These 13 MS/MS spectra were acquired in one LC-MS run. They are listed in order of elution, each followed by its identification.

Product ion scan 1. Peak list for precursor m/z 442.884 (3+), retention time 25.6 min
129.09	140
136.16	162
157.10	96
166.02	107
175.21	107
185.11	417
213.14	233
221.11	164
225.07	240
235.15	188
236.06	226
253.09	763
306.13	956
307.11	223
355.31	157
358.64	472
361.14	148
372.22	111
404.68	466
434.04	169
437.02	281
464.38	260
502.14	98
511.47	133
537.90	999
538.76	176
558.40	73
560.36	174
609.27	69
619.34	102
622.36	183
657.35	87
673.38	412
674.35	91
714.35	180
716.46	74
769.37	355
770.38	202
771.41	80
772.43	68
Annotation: 175.21: y1 | 306.13: y2 | 714.35: y6 | 464.38: y8++ | 537.90: y9++ | 253.09: b2 | 511.47: b9++ | 157.10: y1-H2O | 235.15: b2-H2O | 225.07: a2 | 372.22: a3 | 404.68: b7++ or y10+++ | 502.14: y4-H2O or b9-H2O++ | 437.02: prec-H2O+++
Putative peptide: DHFGRPPVDMR
Probability: 0.99
Not ruled out: none in contention
Modifications: none

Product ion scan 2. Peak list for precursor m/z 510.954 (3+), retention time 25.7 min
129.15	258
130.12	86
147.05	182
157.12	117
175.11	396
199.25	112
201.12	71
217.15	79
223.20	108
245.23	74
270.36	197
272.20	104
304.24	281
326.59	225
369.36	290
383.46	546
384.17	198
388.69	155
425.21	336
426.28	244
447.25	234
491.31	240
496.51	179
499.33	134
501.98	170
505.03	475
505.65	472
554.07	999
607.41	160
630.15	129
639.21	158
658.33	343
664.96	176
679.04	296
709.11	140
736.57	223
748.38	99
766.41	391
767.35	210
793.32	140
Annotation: 175.11: y1 | 425.21: y3 | 766.41: y6 | 384.17: y6++ | 270.36: b4++ | 383.46: b6++ | 496.51: b8++ | 554.07: b9++ | 129.15: a1 | 157.12: y1-H2O or b2++ | 679.04: b11++ or y11-H2O++ | 505.03: prec-H2O+++ | 767.35: y6 isotope
Putative peptide: RRPELIPEDLHR
Probability: 0.99
Not ruled out: none in contention
Modifications: none

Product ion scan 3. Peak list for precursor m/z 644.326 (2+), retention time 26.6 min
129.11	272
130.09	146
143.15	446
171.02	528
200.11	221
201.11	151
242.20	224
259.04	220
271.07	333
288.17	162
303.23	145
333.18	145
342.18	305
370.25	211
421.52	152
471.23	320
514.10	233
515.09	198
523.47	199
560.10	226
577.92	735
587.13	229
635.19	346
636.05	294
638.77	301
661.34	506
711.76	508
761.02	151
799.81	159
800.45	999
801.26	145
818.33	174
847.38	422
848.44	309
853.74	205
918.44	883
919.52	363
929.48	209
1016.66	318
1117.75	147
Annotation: 303.23: y2 | 661.34: y5 | 847.38: y6 | 918.44: y7 | 171.02: b2 | 242.20: b3 | 370.25: b4 | 143.15: a2 | 342.18: a4 | 635.19: prec-H2O++ | 919.52: y7 isotope
Putative peptide: AVAQAWTQEQR
Probability: 0.99
Not ruled out: none in contention
Modifications: none

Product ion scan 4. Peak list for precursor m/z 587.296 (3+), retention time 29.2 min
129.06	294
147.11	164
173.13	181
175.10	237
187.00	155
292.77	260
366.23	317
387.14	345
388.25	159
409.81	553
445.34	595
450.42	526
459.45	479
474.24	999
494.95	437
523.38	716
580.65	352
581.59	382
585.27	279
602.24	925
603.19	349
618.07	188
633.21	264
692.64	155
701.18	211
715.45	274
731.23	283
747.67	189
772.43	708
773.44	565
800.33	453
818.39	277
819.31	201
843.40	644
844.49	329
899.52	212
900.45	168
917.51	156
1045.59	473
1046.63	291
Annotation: 175.10: y1 | 387.14: y3 | 474.24: y4 | 602.24: y5 | 715.45: y6 | 772.43: y7 | 843.40: y8 | 366.23: b3 | 731.23: b6 | 818.39: b7 | 409.81: b7++ | 917.51: b8 | 459.45: b8++ | 494.95: b9++ | 1045.59: b10 | 523.38: b10++ | 585.27: y5-NH3 | 800.33: b7-H2O | 899.52: b8-H2O | 450.42: b8-H2O++ | 581.59: prec-H2O+++ | 603.19: y5 isotope | 844.49: y8 isotope | 1046.63: b10 isotope
Putative peptide: VEHHDLSVAGLQSPDR
Probability: 0.99
Not ruled out: none in contention
Modifications: none

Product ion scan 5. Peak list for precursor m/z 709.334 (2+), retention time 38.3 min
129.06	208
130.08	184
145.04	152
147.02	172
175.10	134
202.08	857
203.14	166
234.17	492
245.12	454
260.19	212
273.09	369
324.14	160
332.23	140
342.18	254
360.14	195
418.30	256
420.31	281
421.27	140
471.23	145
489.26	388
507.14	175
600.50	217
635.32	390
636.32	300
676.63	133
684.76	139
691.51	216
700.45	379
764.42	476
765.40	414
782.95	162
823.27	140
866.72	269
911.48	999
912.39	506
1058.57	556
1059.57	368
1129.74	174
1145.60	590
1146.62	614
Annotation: 147.02: y1 | 234.17: y2 | 420.31: y4 | 635.32: y6 | 764.42: y7 | 911.48: y8 | 1058.57: y9 | 1145.60: y10 | 145.04: b2 | 202.08: b3 | 273.09: b4 | 360.14: b5 | 507.14: b6 | 129.06: y1-H2O | 342.18: b5-H2O | 489.26: b6-H2O | 245.12: a4 | 332.23: a5 | 700.45: prec-H2O++ | 912.39: y8 isotope | 1059.57: y9 isotope
Putative peptide: SGGASFFESQSVSK
Probability: 0.99
Not ruled out: none in contention
Modifications: none

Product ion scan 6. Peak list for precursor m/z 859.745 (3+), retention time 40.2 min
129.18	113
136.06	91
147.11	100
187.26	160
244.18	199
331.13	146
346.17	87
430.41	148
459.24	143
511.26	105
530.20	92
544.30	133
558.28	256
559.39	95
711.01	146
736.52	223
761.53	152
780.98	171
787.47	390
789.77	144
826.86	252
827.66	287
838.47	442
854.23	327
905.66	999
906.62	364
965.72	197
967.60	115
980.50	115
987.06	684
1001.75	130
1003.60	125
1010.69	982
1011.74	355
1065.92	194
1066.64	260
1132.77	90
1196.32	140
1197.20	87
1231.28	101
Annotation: 147.11: y1 | 544.30: y5 | 905.66: y16++ | 1010.69: y18++ | 1196.32: y22++ | 826.86: y23+++ | 558.28: b6 | 129.18: y1-H2O | 1001.75: y18-H2O++ | 244.18: y2 or b3 | 559.39: b6 isotope
Putative peptide: VSGGEQPIPLWNEHDGTTDGDKPK
Probability: 0.90
Not ruled out: none in contention
Modifications: none

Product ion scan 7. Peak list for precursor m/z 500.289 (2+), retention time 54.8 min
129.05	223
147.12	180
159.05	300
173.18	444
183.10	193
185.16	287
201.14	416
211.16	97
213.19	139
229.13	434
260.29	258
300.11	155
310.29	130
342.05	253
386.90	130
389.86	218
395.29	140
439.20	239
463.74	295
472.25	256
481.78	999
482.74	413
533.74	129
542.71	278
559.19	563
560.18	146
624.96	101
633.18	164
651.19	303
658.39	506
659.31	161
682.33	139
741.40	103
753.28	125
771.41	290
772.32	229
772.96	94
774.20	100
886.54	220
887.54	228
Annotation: 147.12: y1 | 260.29: y2 | 472.25: y4 | 559.19: y5 | 658.39: y6 | 771.41: y7 | 886.54: y8 | 229.13: b2 | 342.05: b3 | 129.05: y1-H2O | 211.16: b2-H2O | 201.14: a2 | 560.18: y5 isotope | 659.31: y6 isotope
Putative peptide: LDLVSPDLK
Probability: 0.99
Not ruled out: none in contention
Modifications: none

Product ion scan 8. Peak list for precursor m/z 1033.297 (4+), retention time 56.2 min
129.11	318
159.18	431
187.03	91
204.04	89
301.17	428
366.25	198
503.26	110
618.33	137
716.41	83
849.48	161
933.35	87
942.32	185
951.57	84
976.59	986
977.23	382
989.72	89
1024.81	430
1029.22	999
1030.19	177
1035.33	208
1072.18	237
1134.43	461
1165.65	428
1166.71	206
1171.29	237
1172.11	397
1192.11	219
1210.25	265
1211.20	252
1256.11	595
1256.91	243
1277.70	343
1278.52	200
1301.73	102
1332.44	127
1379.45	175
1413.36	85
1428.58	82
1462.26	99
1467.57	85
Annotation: 204.04: y2 | 301.17: y3 | 716.41: y7 | 1165.65: y11 | 1467.57: y14 | 849.48: y24+++ | 1379.45: y26++ | 1072.18: y31+++ | 1134.43: y33+++ | 1172.11: y34+++ | 1256.11: y36+++ | 1301.73: y37+++ | 366.25: b3 | 503.26: b4 | 618.33: b5 | 1332.44: b25++ | 1277.70: b36+++ | 129.11: y1-H2O | 187.03: y2-NH3 | 1210.25: y35+++ or b23-H2O++ | 1166.71: y11 isotope
Putative peptide: VEHHDLSVAGLQSPDRVLGLESPLISSKPQSHSLNTPGK
Probability: 0.90
Not ruled out: none in contention
Modifications: none

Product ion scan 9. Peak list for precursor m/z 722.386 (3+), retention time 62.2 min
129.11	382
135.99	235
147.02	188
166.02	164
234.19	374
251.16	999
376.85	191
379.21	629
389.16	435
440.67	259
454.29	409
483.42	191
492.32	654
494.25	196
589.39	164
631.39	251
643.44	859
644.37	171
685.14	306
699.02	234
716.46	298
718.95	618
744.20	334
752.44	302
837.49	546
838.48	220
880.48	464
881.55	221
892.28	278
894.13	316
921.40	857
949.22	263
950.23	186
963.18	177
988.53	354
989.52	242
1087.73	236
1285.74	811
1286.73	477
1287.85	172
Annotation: 147.02: y1 | 234.19: y2 | 494.25: y4 | 631.39: y5 | 988.53: y8 | 1087.73: y9 | 1285.74: y11 | 643.44: y11++ | 837.49: y14++ | 894.13: y15++ | 685.14: y17+++ | 251.16: b2 | 379.21: b3 | 492.32: b4 | 589.39: b5 | 752.44: b6 | 376.85: b6++ | 880.48: b7 | 440.67: b7++ | 129.11: y1-H2O | 949.22: y16-H2O++ | 716.46: prec-H2O+++ | 135.99: imm. Y | 881.55: b7 isotope | 989.52: y8 isotope | 1286.73: y11 isotope
Putative peptide: LHQLPYQPTVDELHFLSK
Probability: 0.99
Not ruled out: none in contention
Modifications: none

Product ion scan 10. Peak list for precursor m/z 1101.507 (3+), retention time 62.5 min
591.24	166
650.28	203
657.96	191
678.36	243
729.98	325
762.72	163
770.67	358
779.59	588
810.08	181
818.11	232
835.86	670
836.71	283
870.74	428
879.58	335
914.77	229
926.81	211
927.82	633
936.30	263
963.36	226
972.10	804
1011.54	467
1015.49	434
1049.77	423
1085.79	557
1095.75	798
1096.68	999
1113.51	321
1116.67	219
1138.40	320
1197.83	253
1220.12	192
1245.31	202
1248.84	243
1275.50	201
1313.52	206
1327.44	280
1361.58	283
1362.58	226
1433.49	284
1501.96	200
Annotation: 591.24: y5 | 678.36: y6 | 1116.67: y10 | 1361.58: y13 | 1113.51: y22++ | 1327.44: y26++ | 650.28: b6 | 963.36: b9 | 657.96: b12++ | 779.59: b15++ | 835.86: b16++ | 879.58: b17++ | 936.30: b18++ | 1313.52: b26++ | 729.98: b14++ or b22+++ | 1095.75: prec-H2O+++ | 1362.58: y13 isotope
Putative peptide: SGSFRDPTDDVHGSVLSLASSASSTYSSAEER
Probability: 0.90
Not ruled out: none in contention
Modifications: none

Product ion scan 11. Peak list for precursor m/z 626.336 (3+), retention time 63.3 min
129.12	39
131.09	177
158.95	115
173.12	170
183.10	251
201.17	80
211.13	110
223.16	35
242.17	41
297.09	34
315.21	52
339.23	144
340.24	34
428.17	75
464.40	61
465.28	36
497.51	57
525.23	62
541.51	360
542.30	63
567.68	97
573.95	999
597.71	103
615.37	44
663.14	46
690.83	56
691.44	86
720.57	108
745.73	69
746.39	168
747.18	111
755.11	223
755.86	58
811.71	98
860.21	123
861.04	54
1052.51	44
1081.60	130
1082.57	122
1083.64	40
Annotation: 464.40: y8++ | 1081.60: y10 | 690.83: y12++ | 755.11: y13++ | 811.71: y14++ | 860.21: y15++ | 573.95: y15+++ | 129.12: y1-H2O | 131.09: a2 | 541.51: y10++ or y14+++ | 597.71: y11++ or y16+++ | 746.39: y13-NH3++ or y13-H2O++
Putative peptide: SAPIQWLPGHDLQSLSK
Probability: 0.90
Not ruled out: none in contention
Modifications: none

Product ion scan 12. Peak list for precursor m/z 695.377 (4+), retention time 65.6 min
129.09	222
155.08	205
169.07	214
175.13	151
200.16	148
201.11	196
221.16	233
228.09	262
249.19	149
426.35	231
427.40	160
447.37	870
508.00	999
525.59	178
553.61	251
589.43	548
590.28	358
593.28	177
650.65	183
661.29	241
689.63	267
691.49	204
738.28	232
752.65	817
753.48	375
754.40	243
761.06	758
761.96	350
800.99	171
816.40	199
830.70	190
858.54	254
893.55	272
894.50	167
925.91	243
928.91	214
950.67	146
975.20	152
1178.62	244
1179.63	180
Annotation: 175.13: y1 | 893.55: y8 | 447.37: y8++ | 1178.62: y11 | 200.16: b2 | 426.35: b10++ | 950.67: b11 | 525.59: b12++ | 589.43: b14++ | 800.99: b18++ | 894.50: y8 isotope | 1179.63: y11 isotope
Putative peptide: KAVQGGAAAPVVGAVQPVPGMPPMPQAPR
Probability: 0.90
Not ruled out: none in contention
Modifications: none

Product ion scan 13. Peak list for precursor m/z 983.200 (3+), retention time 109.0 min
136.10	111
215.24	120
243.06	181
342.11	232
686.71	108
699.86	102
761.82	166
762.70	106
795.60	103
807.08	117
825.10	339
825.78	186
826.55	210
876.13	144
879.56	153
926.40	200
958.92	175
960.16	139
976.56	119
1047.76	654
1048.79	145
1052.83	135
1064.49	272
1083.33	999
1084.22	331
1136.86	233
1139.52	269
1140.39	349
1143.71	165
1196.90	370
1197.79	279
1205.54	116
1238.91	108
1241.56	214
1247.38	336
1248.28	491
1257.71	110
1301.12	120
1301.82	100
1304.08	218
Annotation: 926.40: y15++ | 1047.76: y17++ | 1083.33: y18++ | 1139.52: y19++ | 1196.90: y20++ | 1247.38: y21++ | 1304.08: y22++ | 243.06: b2 | 342.11: b3 | 215.24: a2 | 826.55: a8 | 761.82: y12++ or b14++ | 136.10: imm. Y
Putative peptide: LEVLTNLANETNIPTVLREFQTYIR
Probability: 0.90
Not ruled out: none in contention
Modifications: none

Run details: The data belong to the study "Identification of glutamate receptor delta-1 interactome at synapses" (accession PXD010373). Sampled organism(s): Mus musculus. Recorded for this sample: strain: Swiss; material: brain synaptic membrane fraction; time: postnatal day 15; extract: immunoprecipitation, on-bead tryptic digest. The protease here was trypsin. Fragmentation by HCD; spectra measured on Orbitrap Fusion Lumos. Fragments were measured at unit resolution, so match them within 0.5 m/z.